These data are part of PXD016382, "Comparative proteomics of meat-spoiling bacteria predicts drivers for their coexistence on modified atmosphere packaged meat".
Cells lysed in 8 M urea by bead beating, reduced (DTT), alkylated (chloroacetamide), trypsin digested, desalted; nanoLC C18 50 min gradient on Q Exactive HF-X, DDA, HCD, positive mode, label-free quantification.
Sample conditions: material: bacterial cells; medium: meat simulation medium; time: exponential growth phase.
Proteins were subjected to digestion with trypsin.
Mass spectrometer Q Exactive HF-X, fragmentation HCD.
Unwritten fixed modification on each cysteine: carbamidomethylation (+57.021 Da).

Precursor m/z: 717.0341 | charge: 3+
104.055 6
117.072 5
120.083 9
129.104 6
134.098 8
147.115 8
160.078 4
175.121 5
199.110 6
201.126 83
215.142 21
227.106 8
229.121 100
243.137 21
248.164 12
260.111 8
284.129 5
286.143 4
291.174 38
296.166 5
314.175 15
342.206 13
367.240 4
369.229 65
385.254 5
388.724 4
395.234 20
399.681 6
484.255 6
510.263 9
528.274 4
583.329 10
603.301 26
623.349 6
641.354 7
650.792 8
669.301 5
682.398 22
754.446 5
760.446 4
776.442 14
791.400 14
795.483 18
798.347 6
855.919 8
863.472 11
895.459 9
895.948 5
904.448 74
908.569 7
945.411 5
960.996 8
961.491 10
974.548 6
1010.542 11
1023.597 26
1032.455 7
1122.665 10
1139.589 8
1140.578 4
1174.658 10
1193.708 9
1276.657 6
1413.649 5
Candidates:
1. DLLPEGFTHEFSPNGIFTK, 0.99
PTMs: none
Elemental formula: C100H145N23O30
Mass error: +12.9 ppm
Matched intensity: 52%
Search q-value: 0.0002
Observed mass: 2148.080 Da
Fragment assignments:
147.115 → y1
248.164 → y2
395.234 → y3
776.442 → y7
388.724 → y7²⁺
863.472 → y8
1010.542 → y9
1139.589 → y10
1276.657 → y11
791.400 → y14²⁺
855.919 → y15²⁺
904.448 → y16²⁺
603.301 → y16³⁺
960.996 → y17²⁺
229.121 → b2
342.206 → b3
129.104 → y1-H2O
201.126 → a2
199.110 → internal PE-CO
227.106 → internal PE
284.129 → internal PEG
120.083 → F immonium
961.491 → y17²⁺ iso1